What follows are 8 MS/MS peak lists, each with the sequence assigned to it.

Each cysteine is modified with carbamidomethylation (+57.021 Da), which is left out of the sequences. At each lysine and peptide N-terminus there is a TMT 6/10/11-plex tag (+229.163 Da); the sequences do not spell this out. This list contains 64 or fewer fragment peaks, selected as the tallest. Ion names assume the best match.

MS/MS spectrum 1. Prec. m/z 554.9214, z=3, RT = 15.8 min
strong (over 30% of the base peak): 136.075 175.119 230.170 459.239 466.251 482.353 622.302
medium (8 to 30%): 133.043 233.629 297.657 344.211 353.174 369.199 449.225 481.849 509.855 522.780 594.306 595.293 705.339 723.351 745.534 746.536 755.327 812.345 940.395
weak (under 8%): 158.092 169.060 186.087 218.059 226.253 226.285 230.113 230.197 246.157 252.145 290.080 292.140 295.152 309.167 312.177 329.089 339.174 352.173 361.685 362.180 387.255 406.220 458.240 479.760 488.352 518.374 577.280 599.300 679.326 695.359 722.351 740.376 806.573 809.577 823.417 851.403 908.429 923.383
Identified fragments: 459.239 = b(2), 466.251 = y(4), 136.075 = immonium Y, 622.302 = b(3), 230.170 = tag ion, 175.119 = y(1), 812.345 = y(7), 705.339 = b(4)-18, 723.351 = b(4), 344.211 = b(1), 449.225 = y(4)-17, 133.043 = immonium C(cam), 595.293 = y(5), 369.199 = y(3), 233.629 = y(4)^2+, 755.327 = y(6), 940.395 = y(8), 594.306 = a(3), 577.280 = y(5)-18, 695.359 = a(4), 158.092 = y(1)-17, 851.403 = b(5), 923.383 = y(8)-17, 908.429 = b(6), 186.087 = int QG, 292.140 = int PGH, 295.152 = y(2)-17, 218.059 = int GC, 312.177 = y(2), 352.173 = y(3)-17, 290.080 = int CE, 230.113 = int TQ, 823.417 = a(5)
Peptide call: NDYTQGCEPGHR
Probability correct: 99%
Calculated mass: 1661.7419 Da
Matched intensity: 69%
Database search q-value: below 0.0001
Precursor neutral mass: 1661.742 Da

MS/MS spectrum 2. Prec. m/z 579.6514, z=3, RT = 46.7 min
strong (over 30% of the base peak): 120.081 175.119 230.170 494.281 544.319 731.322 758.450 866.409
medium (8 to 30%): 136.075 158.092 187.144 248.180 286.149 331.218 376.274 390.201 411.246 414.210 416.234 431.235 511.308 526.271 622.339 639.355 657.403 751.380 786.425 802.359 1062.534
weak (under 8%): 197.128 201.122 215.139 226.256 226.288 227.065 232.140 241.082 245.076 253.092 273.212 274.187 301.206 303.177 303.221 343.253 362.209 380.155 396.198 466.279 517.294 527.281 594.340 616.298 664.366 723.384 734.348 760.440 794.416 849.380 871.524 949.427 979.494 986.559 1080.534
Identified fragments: 866.409 = b(5), 544.319 = y(4), 175.119 = y(1), 230.170 = tag ion, 494.281 = b(2), 758.450 = y(6), 622.339 = b(3), 657.403 = y(5), 431.235 = y(3), 331.218 = b(1), 136.075 = immonium Y, 187.144 = int LT-28, 751.380 = b(4), 158.092 = y(1)-17, 1062.534 = b(7)-18, 414.210 = y(3)-17, 286.149 = y(2)-17, 215.139 = int LT, 303.177 = y(2), 849.380 = b(5)-17, 979.494 = b(6), 594.340 = a(3), 227.065 = int ED-18, 986.559 = y(8), 303.221 = a(1), 1080.534 = b(7), 723.384 = a(4), 245.076 = int ED, 734.348 = b(4)-17, 197.128 = int LT-18
Peptide call: TYQEDLTLLQQR
Probability correct: 99%
Calculated mass: 1735.9308 Da
Matched intensity: 55%
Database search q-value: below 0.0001
Precursor neutral mass: 1735.932 Da

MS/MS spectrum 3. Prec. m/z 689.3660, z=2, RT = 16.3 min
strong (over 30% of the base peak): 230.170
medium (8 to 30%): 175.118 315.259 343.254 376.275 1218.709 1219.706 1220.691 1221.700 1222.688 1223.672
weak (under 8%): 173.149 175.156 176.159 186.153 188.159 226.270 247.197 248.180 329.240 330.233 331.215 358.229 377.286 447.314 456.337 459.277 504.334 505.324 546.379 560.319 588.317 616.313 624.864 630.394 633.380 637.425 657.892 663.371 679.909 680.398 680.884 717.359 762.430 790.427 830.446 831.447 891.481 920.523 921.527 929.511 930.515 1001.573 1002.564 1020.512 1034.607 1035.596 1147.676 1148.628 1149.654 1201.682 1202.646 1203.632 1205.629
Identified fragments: 230.170 = tag ion, 376.275 = y(1), 358.229 = b(1), 633.380 = y(3), 1020.512 = y(6), 588.317 = a(3), 505.324 = y(2), 459.277 = a(2), 616.313 = b(3), 762.430 = y(4), 330.233 = a(1), 891.481 = y(5)
Peptide call: QEEEQEK
Probability correct: 90%
Calculated mass: 1376.7189 Da
Matched intensity: 34%
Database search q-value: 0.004
Precursor neutral mass: 1376.717 Da

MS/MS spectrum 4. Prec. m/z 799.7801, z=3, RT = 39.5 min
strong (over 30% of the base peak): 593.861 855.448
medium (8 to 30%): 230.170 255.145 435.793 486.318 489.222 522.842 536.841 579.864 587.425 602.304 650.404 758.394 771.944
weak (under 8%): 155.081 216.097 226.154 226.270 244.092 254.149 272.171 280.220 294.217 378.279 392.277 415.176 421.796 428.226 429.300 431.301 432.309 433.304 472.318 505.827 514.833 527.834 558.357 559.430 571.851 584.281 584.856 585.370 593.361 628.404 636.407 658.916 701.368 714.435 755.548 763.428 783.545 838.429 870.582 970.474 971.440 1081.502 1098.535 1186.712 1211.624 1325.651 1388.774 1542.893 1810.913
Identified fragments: 855.448 = y(8), 593.861 = b(7)^2+, 587.425 = b(1), 536.841 = b(6)^2+, 230.170 = tag ion, 771.944 = b(10)^2+, 650.404 = b(8)^2+, 255.145 = y(2)-17, 602.304 = y(5), 758.394 = y(7), 486.318 = b(5)^2+, 489.222 = y(4), 435.793 = b(4)^2+, 970.474 = y(9), 1186.712 = b(7), 1098.535 = y(10), 392.277 = b(3)^2+, 272.171 = y(2), 294.217 = b(1)^2+, 584.856 = b(7)-18^2+, 527.834 = b(6)-18^2+, 155.081 = int PG, 254.149 = int PGV, 714.435 = b(9)^2+, 559.430 = a(1), 763.428 = b(10)-17^2+, 428.226 = y(8)^2+, 838.429 = y(8)-17, 701.368 = y(6), 584.281 = int PGVLGC, 216.097 = int TN, 1081.502 = y(10)-17, 783.545 = b(3), 1211.624 = y(11), 1325.651 = y(12), 870.582 = b(4), 1542.893 = b(10), 415.176 = y(3)-17, 244.092 = int QD, 1810.913 = y(17), 755.548 = a(3)
Peptide call: KPVSTTNLQDPGVLGCPR
Probability correct: 99%
Calculated mass: 2396.3252 Da
Matched intensity: 81%
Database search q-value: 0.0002
Precursor neutral mass: 2396.318 Da

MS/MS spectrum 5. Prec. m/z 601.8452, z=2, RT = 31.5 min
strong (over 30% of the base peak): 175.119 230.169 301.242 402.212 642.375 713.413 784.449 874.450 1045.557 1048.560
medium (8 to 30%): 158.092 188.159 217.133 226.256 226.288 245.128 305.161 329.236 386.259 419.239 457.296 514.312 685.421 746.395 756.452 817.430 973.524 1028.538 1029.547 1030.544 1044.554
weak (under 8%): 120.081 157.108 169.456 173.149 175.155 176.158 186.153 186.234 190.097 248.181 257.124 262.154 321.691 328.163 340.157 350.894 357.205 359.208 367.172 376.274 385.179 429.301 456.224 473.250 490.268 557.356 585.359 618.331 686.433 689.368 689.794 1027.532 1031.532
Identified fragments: 230.169 = tag ion, 874.450 = y(10), 784.449 = b(8), 713.413 = b(7), 175.119 = y(1), 402.212 = y(3)-17, 301.242 = a(1), 642.375 = b(6), 329.236 = b(1), 305.161 = y(2)-17, 217.133 = int PF-28, 245.128 = int PF, 685.421 = a(7), 746.395 = y(8), 419.239 = y(3), 514.312 = b(4), 756.452 = a(8), 457.296 = b(3), 386.259 = b(2), 817.430 = y(9), 158.092 = y(1)-17, 585.359 = b(5), 473.250 = y(4)-17, 429.301 = a(3), 618.331 = y(6), 557.356 = a(5), 689.368 = y(7), 120.081 = immonium F, 157.108 = y(1)-18, 257.124 = int GAGA
Peptide call: VGAGAGAAPFR
Probability correct: 99%
Calculated mass: 1201.6770 Da
Matched intensity: 67%
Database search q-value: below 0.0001
Precursor neutral mass: 1201.676 Da

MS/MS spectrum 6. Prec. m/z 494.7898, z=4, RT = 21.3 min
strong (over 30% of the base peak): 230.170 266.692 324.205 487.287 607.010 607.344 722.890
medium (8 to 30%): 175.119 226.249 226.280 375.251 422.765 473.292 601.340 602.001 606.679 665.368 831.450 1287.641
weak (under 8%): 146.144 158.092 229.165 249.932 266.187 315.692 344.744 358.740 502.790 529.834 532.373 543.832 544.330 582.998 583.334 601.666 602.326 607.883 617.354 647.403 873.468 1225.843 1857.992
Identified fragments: 266.692 = y(2)^2+, 487.287 = b(4)^2+, 230.170 = tag ion, 324.205 = y(3)^2+, 722.890 = b(8)^2+, 175.119 = y(1), 422.765 = b(3)^2+, 473.292 = int DK, 665.368 = b(7)^2+, 601.340 = b(9)^3+, 358.740 = b(2)^2+, 544.330 = b(5)^2+ isotope, 543.832 = b(5)^2+, 158.092 = y(1)-17, 315.692 = y(3)-17^2+, 532.373 = y(2), 873.468 = y(5)-17, 647.403 = y(3)
Peptide call: EKQELQDDKR
Probability correct: 99%
Calculated mass: 1975.1307 Da
Matched intensity: 61%
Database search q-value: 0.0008
Precursor neutral mass: 1975.130 Da

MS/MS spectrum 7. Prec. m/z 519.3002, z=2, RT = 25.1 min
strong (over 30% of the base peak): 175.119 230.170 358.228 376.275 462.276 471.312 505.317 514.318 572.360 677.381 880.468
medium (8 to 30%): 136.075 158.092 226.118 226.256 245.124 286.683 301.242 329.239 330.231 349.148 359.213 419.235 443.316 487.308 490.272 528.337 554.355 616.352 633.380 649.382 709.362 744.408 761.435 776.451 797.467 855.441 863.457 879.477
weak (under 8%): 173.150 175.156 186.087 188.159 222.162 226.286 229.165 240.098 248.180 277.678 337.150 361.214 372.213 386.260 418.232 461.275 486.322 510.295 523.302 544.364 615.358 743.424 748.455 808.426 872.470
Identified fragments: 230.170 = tag ion, 175.119 = y(1), 514.318 = b(3), 677.381 = b(4), 136.075 = immonium Y, 709.362 = y(6), 158.092 = y(1)-17, 649.382 = a(4), 776.451 = b(5), 329.239 = b(1), 301.242 = a(1), 245.124 = y(2)-17, 349.148 = int GQY, 386.260 = b(2), 510.295 = precursor-18^2+, 748.455 = a(5), 486.322 = a(3)
Peptide call: VGQYVSR
Probability correct: 98%
Calculated mass: 1036.5868 Da
Matched intensity: 31%
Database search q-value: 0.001
Precursor neutral mass: 1036.586 Da

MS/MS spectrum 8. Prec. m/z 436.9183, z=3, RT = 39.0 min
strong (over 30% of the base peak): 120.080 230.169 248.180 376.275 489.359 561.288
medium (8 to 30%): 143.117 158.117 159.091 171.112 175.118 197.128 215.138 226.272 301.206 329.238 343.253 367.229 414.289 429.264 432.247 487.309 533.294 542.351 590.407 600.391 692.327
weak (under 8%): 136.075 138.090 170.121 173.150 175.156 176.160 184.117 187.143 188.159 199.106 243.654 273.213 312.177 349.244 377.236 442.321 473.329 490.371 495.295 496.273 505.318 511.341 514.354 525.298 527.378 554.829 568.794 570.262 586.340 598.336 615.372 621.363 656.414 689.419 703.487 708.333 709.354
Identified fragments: 376.275 = y(1), 230.169 = tag ion, 561.288 = b(3), 489.359 = y(2), 301.206 = b(1), 432.247 = b(2), 600.391 = y(3)-17, 533.294 = a(3), 692.327 = b(4), 273.213 = a(1)
Peptide call: AMEMQIK
Probability correct: 98%
Calculated mass: 1307.7347 Da
Matched intensity: 41%
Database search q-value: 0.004
Precursor neutral mass: 1307.733 Da

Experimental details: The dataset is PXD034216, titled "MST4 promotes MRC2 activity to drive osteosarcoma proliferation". The sample was taken from Homo sapiens. Conditions of this sample: strain: SaOS-2; material: osteosarcoma cells; tmt mix: MST4 overexpression and empty vector control, three replicates each. Enzymatic digestion was performed using trypsin. Spectra were acquired by HCD fragmentation; the instrument was Orbitrap Fusion.